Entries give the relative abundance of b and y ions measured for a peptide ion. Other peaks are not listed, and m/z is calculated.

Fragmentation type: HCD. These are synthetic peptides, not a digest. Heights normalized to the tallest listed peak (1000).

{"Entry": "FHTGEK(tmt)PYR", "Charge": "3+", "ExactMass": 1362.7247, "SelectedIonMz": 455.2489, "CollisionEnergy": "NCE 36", "mz": [175.119, 285.135, 396.750, 435.235, 489.782, 540.306, 608.835], "RelativeIntensity": [540, 460, 190, 80, 450, 1000, 70], "label": ["y1", "b2", "y4++", "y3", "y6++", "y7++", "y8++"]}

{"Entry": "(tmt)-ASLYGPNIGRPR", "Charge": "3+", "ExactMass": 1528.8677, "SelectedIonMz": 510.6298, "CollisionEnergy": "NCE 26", "mz": [272.172, 405.241, 433.751, 485.294, 629.859, 664.387, 678.385, 721.408, 932.504], "RelativeIntensity": [333, 667, 333, 333, 333, 667, 333, 1000, 333], "label": ["y2", "y7++", "y8++", "y4", "b10++", "b4", "b11++", "b5", "b7"]}

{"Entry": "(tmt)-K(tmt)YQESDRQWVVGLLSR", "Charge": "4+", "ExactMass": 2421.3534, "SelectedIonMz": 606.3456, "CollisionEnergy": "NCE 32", "mz": [175.119, 455.922, 545.341, 593.658, 605.329, 644.409, 645.688, 683.380, 721.077, 750.088], "RelativeIntensity": [333, 667, 667, 333, 667, 667, 333, 1000, 333, 333], "label": ["y1", "b7+++", "y5", "b10+++", "b6++", "y6", "b12+++", "b7++", "b14+++", "b15+++"]}

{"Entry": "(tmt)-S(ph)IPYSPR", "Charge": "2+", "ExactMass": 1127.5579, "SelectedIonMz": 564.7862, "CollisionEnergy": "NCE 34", "mz": [175.119, 272.172, 310.164, 359.204, 397.169, 510.253, 522.267, 619.320, 732.404, 770.369], "RelativeIntensity": [330, 420, 50, 140, 510, 90, 70, 1000, 380, 120], "label": ["y1", "y2", "y5++", "y3", "b1", "b2", "y4", "y5", "y6", "b4"]}

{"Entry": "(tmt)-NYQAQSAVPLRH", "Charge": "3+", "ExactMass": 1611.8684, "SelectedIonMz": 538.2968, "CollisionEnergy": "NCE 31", "mz": [156.077, 261.661, 311.195, 312.178, 344.213, 390.230, 425.262, 507.276, 522.315, 621.383, 635.335, 692.420, 706.372, 729.407, 779.452, 834.431, 907.511, 921.463, 978.548, 992.500, 1091.568], "RelativeIntensity": [160, 220, 40, 20, 100, 10, 40, 190, 1000, 180, 470, 150, 310, 30, 290, 70, 50, 40, 20, 80, 20], "label": ["y1", "y4++", "y5++", "y2", "b1", "y7++", "y3", "b2", "y4", "y5", "b3", "y6", "b4", "b11++", "y7", "b5", "y8", "b6", "y9", "b7", "b8"]}

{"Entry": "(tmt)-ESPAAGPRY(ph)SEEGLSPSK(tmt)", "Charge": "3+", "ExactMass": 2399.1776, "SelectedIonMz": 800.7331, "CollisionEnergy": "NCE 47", "mz": [280.684, 359.213, 376.276, 446.245, 463.308, 498.277, 543.298, 560.361, 614.335, 647.393, 685.372, 727.829, 742.393, 792.351, 817.498, 820.861, 946.541, 1162.615, 1561.746, 1715.820], "RelativeIntensity": [100, 1000, 640, 730, 390, 60, 40, 940, 570, 390, 510, 30, 370, 80, 100, 40, 40, 50, 30, 40], "label": ["y3++", "b1", "y1", "b2", "y2", "b8++", "b3", "y3", "b4", "y4", "b5", "b11++", "b6", "b12++", "y6", "b13++", "y7", "y9", "y11", "y13"]}

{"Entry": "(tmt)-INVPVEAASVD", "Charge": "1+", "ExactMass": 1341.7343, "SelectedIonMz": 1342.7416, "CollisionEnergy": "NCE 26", "mz": [343.254, 457.297, 556.366, 653.418, 752.487, 787.383, 881.529, 886.452, 952.567, 1000.495, 1023.604, 1110.636, 1209.704], "RelativeIntensity": [80, 200, 1000, 40, 240, 220, 410, 30, 390, 50, 550, 390, 530], "label": ["b1", "b2", "b3", "b4", "b5", "y8", "b6", "y9", "b7", "y10", "b8", "b9", "b10"]}

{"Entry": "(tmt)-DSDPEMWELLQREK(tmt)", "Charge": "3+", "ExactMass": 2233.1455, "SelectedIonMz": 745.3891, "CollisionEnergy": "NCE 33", "mz": [345.197, 376.276, 395.243, 432.229, 451.785, 505.318, 508.327, 547.256, 572.848, 665.888, 731.408, 773.352, 789.478, 844.456, 904.392, 945.485, 1090.471, 1144.689, 1219.514, 1330.768, 1461.809], "RelativeIntensity": [600, 520, 40, 70, 30, 180, 230, 1000, 30, 60, 170, 210, 60, 940, 240, 60, 40, 50, 90, 60, 30], "label": ["b1", "y1", "y4++", "b2", "y5++", "y2", "y6++", "b3", "y7++", "y8++", "y9++", "b5", "y4", "y11++", "b6", "y13++", "b7", "y7", "b8", "y8", "y9"]}

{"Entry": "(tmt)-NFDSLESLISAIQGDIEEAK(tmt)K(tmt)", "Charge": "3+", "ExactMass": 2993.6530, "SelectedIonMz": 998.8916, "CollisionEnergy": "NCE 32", "mz": [344.213, 367.270, 376.276, 402.789, 467.310, 491.282, 531.832, 588.374, 606.308, 645.887, 674.398, 693.341, 733.534, 738.427, 794.969, 804.571, 806.425, 830.488, 874.004, 930.546, 933.613, 935.467, 987.088, 1022.499, 1030.604, 1062.656, 1095.125, 1135.583, 1151.667, 1175.740, 1195.183, 1248.667, 1252.697, 1290.767, 1310.200, 1326.231, 1335.699, 1347.788, 1406.736, 1475.847, 1519.821, 1588.931, 1647.879, 1659.968, 1747.000, 1819.927], "RelativeIntensity": [160, 40, 440, 280, 280, 80, 160, 1000, 680, 160, 320, 160, 160, 360, 240, 160, 240, 240, 480, 280, 200, 320, 40, 360, 200, 360, 160, 440, 40, 160, 440, 360, 120, 120, 160, 80, 120, 520, 120, 320, 120, 120, 80, 40, 80, 80], "label": ["b1", "y2++", "y1", "y3++", "y4++", "b2", "y5++", "y6++", "b3", "y7++", "y8++", "b4", "y2", "y9++", "y10++", "y3", "b5", "y11++", "y12++", "y13++", "y4", "b6", "y14++", "b7", "y15++", "y5", "y16++", "b8", "y17++", "y6", "y18++", "b9", "y19++", "y7", "b20++", "y20++", "b10", "y8", "b11", "y9", "b12", "y10", "b13", "y11", "y12", "b15"]}

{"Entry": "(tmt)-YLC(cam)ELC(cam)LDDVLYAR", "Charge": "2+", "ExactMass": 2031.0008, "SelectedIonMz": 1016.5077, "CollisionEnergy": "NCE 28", "mz": [175.119, 246.156, 393.234, 409.219, 506.318, 621.372, 666.348, 736.399, 795.391, 851.426, 908.475, 1068.506, 1124.541, 1181.590, 1237.625, 1296.617, 1366.667, 1411.644, 1623.796], "RelativeIntensity": [330, 100, 650, 110, 400, 1000, 130, 740, 500, 120, 200, 160, 190, 150, 210, 520, 150, 790, 160], "label": ["y1", "y2", "b1", "y3", "b2", "y5", "b3", "y6", "b4", "y7", "b5", "b6", "y9", "b7", "y10", "b8", "y11", "b9", "b11"]}